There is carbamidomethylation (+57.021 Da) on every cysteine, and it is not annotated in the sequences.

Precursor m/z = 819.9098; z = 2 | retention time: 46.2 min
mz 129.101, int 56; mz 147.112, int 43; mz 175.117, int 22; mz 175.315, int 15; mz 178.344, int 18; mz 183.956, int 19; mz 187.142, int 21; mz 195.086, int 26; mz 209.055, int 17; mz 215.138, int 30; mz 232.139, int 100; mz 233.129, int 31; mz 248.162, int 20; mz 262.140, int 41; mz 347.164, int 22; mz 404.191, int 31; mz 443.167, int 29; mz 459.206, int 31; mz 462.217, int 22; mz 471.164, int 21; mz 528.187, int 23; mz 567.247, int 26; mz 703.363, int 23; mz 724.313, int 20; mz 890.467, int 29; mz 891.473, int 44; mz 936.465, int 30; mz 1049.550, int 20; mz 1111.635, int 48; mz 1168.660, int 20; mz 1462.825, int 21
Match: MSDHGPVVLLQAEDK
Probability correct: 99%
Monoisotopic mass: 1637.8083 Da; Mass error: -2.0 ppm; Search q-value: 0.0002; Organism: Nitrospira moscoviensis
Annotated peaks: y1-H2O at 129.101, y1 at 147.112, y2 at 262.140, y4 at 462.217, b4 at 471.164, b5 at 528.187, y6 at 703.363, b7 at 724.313, b9 at 936.465, b10 at 1049.550, y10 at 1111.635, y11 at 1168.660

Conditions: The material is from Nitrospira moscoviensis. Experimental condition: run type: fraction series; strain: M-1; genome: NZ_CP011801.1; material: cells; medium: NOB mineral salts medium with nitrite; setting: membrane bioreactor, steady state; extract: soluble protein fraction, high pH reversed-phase fractionated; fraction: high pH fraction 3. Enzyme: trypsin. Recorded on Q Exactive.